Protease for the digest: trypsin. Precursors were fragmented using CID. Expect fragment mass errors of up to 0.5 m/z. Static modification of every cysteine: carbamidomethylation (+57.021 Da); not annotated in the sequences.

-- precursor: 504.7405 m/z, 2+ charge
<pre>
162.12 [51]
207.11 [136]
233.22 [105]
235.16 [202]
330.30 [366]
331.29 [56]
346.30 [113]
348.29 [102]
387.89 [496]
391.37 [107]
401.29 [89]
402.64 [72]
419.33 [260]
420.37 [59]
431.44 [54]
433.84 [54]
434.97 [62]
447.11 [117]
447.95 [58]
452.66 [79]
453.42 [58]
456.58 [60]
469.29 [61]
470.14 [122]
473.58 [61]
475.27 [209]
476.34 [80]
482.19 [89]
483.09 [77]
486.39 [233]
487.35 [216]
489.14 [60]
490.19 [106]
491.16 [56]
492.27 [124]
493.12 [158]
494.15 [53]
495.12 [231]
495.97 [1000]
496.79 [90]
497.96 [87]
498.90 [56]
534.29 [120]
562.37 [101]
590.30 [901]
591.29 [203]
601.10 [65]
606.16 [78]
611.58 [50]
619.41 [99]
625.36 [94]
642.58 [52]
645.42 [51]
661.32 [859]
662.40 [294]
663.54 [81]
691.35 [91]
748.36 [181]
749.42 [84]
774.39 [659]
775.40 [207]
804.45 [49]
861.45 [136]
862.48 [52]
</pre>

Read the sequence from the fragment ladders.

Precursor m/z 504.7405 at 2+ works out to 1007.466 Da neutral mass.

y ions in order from the C-terminus, measured from water plus a proton (19.018):
y ion 346.30: +327.28 = residues left unassigned
y ion 475.27: +128.97 = E
y ion 590.30: +115.03 = D
y ion 661.32: +71.02 = A
y ion 774.39: +113.07 = L/I
y ion 861.45: +87.06 = S
Last y ion to whole peptide (MH+): 147.02 = F

b ions read from the N-terminal end; the starting point is a proton (1.007):
b2 235.16: +234.15 = a gap that fits A + Y, or F + S, or H + P, or M(+15.99) + S (order open)
b3 348.29: +113.13 = L/I
b4 419.33: +71.04 = A
b5 534.29: +114.96 = D

Together the steps give FSLADE<327.28>, with each open stretch written as its mass. Each L may be isoleucine.

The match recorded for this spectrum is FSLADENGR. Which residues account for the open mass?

327.28 = NGR (calculated 327.166)
Calculated mass 1007.467 Da; observed 1007.466 Da.

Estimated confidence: 99%
Peak identities: {"y3 +NGR": 346.30, "y4 +E": 475.27, "y5 +D": 590.30, "y6 +A": 661.32, "y7 +L": 774.39, "y7++": 387.89, "y8 +S": 861.45, "y8++": 431.44, "b2 +FS": 235.16, "b3 +L": 348.29, "b4 +A": 419.33, "b5 +D": 534.29, "b3-H2O": 330.30, "b4-H2O": 401.29, "b6-H2O": 645.42, "a2": 207.11, "p-H2O++": 495.97, "b4 13C": 420.37, "y4 13C": 476.34, "y5 13C": 591.29, "y6 13C": 662.40, "y7 13C": 775.40, "y8 13C": 862.48}